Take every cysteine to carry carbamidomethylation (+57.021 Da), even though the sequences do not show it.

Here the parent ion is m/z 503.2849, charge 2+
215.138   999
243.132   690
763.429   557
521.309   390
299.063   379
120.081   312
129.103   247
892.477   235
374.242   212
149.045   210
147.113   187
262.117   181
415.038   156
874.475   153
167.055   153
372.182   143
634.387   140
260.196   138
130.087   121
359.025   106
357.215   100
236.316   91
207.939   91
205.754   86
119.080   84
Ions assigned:
- y1 +K, 147.113
- y2 +L, 260.196
- y3 +N, 374.242
- y4 +F, 521.309
- y5 +I, 634.387
- y6 +E, 763.429
- y7 +E, 892.477
- b2 +LE, 243.132
- b3 +E, 372.182
- y1-H2O, 129.103
- y1-NH3, 130.087
- y3-NH3, 357.215
- y7-H2O, 874.475
- a2, 215.138
- internal FN, 262.117
- immonium F, 120.081
Putative peptide: LEEIFNLK (95%)
Modified residues: none; Calculated monoisotopic mass: 1004.5542 Da; Precursor error: +1.0 ppm; Matched intensity: 78%; Backbone bonds with an ion: 7 of 7; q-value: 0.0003; Neutral mass: 1004.555 Da; Residues the ladder does not order: none

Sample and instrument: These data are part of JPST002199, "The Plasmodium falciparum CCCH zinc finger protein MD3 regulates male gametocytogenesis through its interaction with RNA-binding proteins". Sample conditions: organism: Plasmodium falciparum. The proteins had been digested by trypsin. Fragmentation = HCD.